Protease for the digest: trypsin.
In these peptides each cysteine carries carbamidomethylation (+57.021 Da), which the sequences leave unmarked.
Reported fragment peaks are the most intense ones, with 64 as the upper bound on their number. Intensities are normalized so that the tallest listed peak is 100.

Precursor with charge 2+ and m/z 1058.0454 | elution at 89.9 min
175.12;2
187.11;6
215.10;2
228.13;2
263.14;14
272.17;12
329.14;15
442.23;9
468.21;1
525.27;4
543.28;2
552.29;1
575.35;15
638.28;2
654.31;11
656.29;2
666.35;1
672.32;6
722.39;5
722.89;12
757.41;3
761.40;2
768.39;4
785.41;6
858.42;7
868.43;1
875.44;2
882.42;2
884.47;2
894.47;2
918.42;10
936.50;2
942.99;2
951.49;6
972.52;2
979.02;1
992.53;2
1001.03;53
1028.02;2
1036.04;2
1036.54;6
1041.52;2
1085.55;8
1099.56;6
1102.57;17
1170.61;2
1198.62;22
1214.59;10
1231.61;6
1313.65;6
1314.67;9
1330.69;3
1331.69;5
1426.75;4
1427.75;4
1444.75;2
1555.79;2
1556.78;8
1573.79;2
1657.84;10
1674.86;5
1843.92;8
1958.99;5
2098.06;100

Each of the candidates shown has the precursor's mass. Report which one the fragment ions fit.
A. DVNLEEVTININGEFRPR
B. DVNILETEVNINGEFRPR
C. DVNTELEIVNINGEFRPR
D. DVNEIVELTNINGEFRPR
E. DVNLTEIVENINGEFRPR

Option E: DVNLTEIVENINGEFRPR.

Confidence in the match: 99%
Fragment ions:
| m/z | ion |
|---|---|
| 175.12 | y1 |
| 272.17 | y2 |
| 575.35 | y4 |
| 761.40 | y6 |
| 875.44 | y7 |
| 1102.57 | y9 |
| 1231.61 | y10 |
| 1330.69 | y11 |
| 722.39 | y12++ |
| 215.10 | b2 |
| 329.14 | b3 |
| 442.23 | b4 |
| 543.28 | b5 |
| 672.32 | b6 |
| 785.41 | b7 |
| 884.47 | b8 |
| 1843.92 | b16 |
| 858.42 | y7-NH3 |
| 1085.55 | y9-NH3 |
| 1214.59 | y10-NH3 |
| 1313.65 | y11-NH3 |
| 1426.75 | y12-NH3 |
| 1555.79 | y13-NH3 |
| 525.27 | b5-H2O |
| 654.31 | b6-H2O |
| 768.39 | b7-NH3 |
| 187.11 | a2 |
| 757.41 | a7 |
| 1331.69 | y11 iso1 |
| 1427.75 | y12-NH3 iso1 |